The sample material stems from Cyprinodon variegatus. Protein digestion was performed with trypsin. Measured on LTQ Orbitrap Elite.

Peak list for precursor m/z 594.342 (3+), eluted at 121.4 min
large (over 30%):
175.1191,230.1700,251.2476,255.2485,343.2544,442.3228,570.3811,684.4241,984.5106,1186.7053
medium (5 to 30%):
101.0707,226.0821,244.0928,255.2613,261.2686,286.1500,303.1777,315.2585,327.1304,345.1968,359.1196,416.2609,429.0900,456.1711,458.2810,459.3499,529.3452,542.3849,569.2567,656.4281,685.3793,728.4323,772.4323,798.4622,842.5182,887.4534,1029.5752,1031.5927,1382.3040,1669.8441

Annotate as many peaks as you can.
y1 +R: 175.1191
y2 +Q: 303.1777
y3 +I: 416.2609
y4 +L: 529.3452
y6 +NE: 772.4323
y7 +D: 887.4534
y8 +P: 984.5106
b1 +(tmt)-I: 343.2544
b2 +V: 442.3228
b3 +Q: 570.3811
b4 +N: 684.4241
y2-17: 286.1500
a1: 315.2585
a3: 542.3849
a4: 656.4281
int(NE-18): 226.0821
int(NE): 244.0928
int(PDN): 327.1304
int(DNE): 359.1196
int(PDNE): 456.1711
int(PDNEL): 569.2567
immonium Q: 101.0707
cleaved tag: 230.1700

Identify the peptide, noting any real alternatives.
(tmt)-IVQNLPDNELIQR
Probability: 99%
Competing matches: none in contention